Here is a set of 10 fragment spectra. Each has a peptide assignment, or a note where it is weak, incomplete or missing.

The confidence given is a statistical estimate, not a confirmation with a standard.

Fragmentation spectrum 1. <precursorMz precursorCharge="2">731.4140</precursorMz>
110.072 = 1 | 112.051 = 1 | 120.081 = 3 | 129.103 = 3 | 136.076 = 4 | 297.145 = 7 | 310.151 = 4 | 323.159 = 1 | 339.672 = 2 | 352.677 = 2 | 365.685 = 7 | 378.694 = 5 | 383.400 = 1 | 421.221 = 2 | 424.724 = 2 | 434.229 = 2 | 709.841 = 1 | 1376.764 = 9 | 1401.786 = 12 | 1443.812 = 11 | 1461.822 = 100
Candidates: no confident match
Precursor neutral mass: 1460.813 Da

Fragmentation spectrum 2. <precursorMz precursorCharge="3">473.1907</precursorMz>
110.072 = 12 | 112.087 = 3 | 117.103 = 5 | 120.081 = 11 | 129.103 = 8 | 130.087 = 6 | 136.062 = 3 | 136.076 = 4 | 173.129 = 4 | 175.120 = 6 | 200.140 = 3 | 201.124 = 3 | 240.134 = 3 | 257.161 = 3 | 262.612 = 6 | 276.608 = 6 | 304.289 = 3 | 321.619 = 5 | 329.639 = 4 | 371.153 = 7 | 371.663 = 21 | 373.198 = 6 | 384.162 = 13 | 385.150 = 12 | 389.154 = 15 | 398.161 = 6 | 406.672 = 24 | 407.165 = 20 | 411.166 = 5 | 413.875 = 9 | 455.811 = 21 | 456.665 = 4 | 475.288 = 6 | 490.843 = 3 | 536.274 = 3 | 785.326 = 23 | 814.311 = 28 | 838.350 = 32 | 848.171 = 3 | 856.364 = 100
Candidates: unidentified
Precursor neutral mass: 1416.550 Da

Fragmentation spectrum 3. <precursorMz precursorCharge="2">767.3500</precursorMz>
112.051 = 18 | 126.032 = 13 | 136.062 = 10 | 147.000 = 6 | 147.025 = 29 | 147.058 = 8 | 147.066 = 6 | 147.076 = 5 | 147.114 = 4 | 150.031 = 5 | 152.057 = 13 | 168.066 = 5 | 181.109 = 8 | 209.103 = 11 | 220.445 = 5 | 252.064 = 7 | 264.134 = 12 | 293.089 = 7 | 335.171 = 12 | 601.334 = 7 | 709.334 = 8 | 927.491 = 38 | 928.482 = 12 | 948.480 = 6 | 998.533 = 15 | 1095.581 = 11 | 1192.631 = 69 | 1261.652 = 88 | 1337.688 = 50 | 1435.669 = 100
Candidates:
1. SSS(ph)PPAPSSSPTPVR [45%]
2. S(ph)SSPPAPSSSPTPVR [35%]
3. SS(ph)SPPAPSSSPTPVR [10%]
These differ only in where the modification sits.
Precursor neutral mass: 1532.685 Da
Fragment assignments under the best match: 1261.652 y13-H3PO4; 1192.631 y12; 927.491 y9; 998.533 y10; 1095.581 y11; 147.076 a2

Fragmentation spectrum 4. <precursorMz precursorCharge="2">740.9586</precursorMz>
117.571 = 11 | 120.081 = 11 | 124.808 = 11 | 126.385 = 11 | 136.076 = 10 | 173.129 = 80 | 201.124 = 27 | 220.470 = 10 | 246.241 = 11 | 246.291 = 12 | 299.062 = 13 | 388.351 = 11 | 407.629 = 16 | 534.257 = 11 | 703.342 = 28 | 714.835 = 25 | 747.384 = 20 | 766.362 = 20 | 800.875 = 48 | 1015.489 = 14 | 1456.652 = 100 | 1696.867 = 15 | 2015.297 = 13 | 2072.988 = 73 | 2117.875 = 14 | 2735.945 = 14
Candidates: unidentified
Precursor neutral mass: 1479.903 Da

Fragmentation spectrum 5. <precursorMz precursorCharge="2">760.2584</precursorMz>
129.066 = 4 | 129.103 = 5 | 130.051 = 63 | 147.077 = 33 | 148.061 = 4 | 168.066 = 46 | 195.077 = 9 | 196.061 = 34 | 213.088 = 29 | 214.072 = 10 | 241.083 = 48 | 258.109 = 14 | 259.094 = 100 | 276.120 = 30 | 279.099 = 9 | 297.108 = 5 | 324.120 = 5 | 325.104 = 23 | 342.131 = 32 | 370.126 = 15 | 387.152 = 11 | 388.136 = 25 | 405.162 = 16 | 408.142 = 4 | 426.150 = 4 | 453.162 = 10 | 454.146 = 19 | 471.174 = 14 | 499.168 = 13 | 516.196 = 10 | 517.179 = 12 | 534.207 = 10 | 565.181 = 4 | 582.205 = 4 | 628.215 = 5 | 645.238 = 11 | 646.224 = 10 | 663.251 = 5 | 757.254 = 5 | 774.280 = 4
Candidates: unassigned
Precursor neutral mass: 1518.502 Da

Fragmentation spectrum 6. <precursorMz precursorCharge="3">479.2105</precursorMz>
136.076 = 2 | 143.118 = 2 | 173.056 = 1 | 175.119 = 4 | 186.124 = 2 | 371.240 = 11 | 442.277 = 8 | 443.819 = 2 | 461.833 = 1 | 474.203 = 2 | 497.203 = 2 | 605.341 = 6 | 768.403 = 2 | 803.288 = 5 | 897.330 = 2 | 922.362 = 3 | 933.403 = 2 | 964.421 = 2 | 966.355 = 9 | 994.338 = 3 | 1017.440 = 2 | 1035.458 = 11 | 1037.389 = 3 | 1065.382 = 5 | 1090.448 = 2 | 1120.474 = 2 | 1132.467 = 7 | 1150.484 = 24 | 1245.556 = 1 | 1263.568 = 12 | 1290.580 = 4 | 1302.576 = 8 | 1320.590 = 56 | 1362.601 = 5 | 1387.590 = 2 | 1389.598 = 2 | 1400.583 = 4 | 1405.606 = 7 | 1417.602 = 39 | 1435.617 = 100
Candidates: no reliable match
Precursor neutral mass: 1434.610 Da

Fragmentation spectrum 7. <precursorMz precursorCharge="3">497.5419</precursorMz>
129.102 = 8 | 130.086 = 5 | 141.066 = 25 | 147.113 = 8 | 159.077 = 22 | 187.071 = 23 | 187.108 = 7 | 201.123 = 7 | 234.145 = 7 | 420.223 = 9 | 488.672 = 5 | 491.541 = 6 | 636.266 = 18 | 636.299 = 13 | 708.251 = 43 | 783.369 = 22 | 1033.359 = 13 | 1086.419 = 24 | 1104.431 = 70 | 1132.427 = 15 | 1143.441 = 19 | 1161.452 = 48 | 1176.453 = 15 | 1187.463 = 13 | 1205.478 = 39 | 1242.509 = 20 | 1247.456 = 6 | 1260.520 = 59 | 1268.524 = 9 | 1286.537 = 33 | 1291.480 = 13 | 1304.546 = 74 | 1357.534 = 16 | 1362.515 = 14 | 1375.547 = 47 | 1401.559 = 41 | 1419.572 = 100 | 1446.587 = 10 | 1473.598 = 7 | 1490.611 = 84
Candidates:
1. ADKVS(ph)HS(ph)C(cam)LVSK [15%]
2. ADKVSHS(ph)C(cam)LVS(ph)K [10%]
3. something else [75%]
These differ only in where the modification sits.
Precursor neutral mass: 1489.604 Da
Fragment assignments under the best match: 1419.572 y11; 1490.611 prec; 1304.546 y10; 1401.559 y11-H2O; 1286.537 y10-H2O; 187.071 b2; 159.077 a2; 1176.453 y9; 147.113 y1; 129.102 y1-H2O; 234.145 y2; 491.541 prec-H2O+++; 130.086 y1-NH3

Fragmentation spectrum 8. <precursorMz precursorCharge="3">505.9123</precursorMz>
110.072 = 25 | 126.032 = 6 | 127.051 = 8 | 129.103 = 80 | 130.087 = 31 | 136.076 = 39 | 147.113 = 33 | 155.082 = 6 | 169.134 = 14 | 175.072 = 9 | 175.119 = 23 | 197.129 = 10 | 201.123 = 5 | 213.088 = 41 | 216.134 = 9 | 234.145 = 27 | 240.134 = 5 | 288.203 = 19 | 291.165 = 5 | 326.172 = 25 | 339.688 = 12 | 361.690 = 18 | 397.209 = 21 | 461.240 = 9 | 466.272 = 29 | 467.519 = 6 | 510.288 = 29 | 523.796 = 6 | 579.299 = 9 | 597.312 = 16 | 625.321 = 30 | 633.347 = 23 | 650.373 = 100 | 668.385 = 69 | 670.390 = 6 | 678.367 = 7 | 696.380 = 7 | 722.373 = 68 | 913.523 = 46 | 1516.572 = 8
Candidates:
1. EKRNS(ph)VPDLYSK [99%]
Chemical formula: C62H103N18O24P; Calculated mass: 1514.7130 Da; Mass error: +1.3 ppm; Precursor neutral mass: 1514.715 Da
Fragment assignments: 129.103 y1-H2O; 722.373 y6; 136.076 imm. Y; 147.113 y1; 130.087 y1-NH3; 625.321 y5; 510.288 y4; 234.145 y2; 326.172 int. PDL; 397.209 y3; 361.690 y6++; 597.312 b5-H3PO4; 216.134 y2-H2O; 696.380 b6-H3PO4; 240.134 b2-H2O

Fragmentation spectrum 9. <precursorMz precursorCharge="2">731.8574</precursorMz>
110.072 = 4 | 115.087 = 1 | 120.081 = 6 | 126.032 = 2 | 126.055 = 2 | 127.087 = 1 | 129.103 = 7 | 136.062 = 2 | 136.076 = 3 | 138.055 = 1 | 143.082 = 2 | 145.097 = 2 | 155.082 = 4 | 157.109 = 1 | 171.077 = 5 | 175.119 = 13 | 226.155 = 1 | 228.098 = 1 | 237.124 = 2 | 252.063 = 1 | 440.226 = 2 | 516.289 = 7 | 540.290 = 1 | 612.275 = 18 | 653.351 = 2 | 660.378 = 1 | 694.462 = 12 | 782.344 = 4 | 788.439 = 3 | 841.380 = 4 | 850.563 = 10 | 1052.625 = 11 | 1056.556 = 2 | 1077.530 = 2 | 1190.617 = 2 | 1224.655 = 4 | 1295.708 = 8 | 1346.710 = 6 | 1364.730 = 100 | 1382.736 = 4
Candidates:
1. S(ph)AGDSDRPPVIIR [95%]
Chemical formula: C58H100N19O23P; Calculated mass: 1461.6977 Da; Mass error: +1.7 ppm; Precursor neutral mass: 1461.700 Da
Fragment assignments: 175.119 y1; 694.462 y6; 1052.625 y9; 850.563 y7; 1295.708 y12; 1077.530 b11-H3PO4; 1190.617 b12-H3PO4; 157.109 y1-H2O

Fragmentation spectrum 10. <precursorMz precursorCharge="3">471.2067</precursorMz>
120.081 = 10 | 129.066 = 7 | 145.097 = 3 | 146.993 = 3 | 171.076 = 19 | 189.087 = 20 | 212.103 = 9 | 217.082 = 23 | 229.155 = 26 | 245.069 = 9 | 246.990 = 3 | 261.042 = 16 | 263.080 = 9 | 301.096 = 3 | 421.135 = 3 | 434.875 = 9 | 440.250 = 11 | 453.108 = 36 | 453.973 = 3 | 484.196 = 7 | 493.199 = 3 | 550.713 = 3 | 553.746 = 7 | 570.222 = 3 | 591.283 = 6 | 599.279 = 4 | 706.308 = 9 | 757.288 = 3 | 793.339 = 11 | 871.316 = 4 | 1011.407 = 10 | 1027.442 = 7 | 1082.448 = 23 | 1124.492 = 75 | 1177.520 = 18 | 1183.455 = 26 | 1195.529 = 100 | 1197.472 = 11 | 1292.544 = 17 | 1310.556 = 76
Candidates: unassigned
Precursor neutral mass: 1410.598 Da

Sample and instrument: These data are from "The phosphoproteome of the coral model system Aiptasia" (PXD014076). Derived from Exaiptasia diaphana. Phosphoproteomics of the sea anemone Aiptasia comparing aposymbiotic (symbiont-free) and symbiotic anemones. The sample was digested using trypsin. Fragment peaks have been charge-reduced to 1+ wherever their charge could be determined.